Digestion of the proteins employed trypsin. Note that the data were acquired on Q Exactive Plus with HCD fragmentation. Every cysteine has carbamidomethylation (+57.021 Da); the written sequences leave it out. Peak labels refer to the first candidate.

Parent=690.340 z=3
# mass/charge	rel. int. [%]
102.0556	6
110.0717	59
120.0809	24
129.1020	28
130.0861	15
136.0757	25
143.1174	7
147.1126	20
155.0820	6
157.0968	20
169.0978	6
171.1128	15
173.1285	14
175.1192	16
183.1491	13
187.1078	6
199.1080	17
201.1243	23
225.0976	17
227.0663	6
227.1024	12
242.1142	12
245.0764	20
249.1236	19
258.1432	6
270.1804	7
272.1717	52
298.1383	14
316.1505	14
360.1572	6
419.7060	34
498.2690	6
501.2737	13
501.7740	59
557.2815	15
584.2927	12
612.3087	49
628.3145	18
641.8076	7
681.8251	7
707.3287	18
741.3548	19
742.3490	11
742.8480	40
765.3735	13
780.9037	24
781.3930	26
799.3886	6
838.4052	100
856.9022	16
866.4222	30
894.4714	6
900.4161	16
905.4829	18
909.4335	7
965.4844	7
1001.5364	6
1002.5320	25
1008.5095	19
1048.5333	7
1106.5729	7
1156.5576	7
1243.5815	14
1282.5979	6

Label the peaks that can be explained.
| m/z | ion |
|---|---|
| 175.1192 | y1 +R |
| 557.2815 | y5 |
| 628.3145 | y6 +A |
| 765.3735 | y7 +H |
| 866.4222 | y8 +T |
| 965.4844 | y9 +V |
| 584.2927 | y11²⁺ +TT |
| 1282.5979 | y12 +D |
| 641.8076 | y12²⁺ |
| 707.3287 | y13²⁺ +M |
| 742.8480 | y14²⁺ +A |
| 799.3886 | y15²⁺ +I |
| 856.9022 | y16²⁺ +D |
| 900.4161 | y17²⁺ +S |
| 157.0968 | b2 +VG |
| 270.1804 | b3 +L |
| 1048.5333 | y10-H2O |
| 129.1020 | a2 |
| 258.1432 | int GLS |
| 298.1383 | int LSD-H2O |
| 316.1505 | int LSD |
| 110.0717 | imm H |

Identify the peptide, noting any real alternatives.
1. VGLSDIAMDTTVTHATSHGR 99%